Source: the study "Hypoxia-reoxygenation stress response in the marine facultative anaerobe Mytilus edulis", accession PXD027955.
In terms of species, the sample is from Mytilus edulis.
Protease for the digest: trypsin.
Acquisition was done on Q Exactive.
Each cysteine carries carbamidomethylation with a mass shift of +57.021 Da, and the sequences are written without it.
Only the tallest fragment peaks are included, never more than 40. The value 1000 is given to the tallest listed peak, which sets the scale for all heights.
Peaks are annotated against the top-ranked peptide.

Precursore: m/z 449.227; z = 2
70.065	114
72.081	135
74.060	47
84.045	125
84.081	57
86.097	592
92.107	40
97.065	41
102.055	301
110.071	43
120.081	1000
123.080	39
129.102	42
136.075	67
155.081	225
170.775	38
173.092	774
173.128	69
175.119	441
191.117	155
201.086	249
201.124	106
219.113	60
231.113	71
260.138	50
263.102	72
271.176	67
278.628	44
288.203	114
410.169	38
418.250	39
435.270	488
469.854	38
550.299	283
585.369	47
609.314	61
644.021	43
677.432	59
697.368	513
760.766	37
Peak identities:
ion	m/z
y1 +R	175.119
y2 +L	288.203
y3 +F	435.270
y4 +D	550.299
y5 +F	697.368
b2 +AE	201.086
y2-NH3	271.176
y3-NH3	418.250
a2	173.092
internal FD	263.102
internal FDF	410.169
imm(E-H2O)	84.045
imm(L/I)	86.097
imm(E)	102.055
imm(F)	120.081
Possible sequences: {"AEFDFLR": 0.99}
PTMs: none
Molecular formula: C42H60N10O12
Backbone bonds with an ion: 5 of 6
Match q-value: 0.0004
Species: Mytilus edulis
Precursor neutral mass: 896.439 Da
Residues whose order the peaks leave open: A1-E2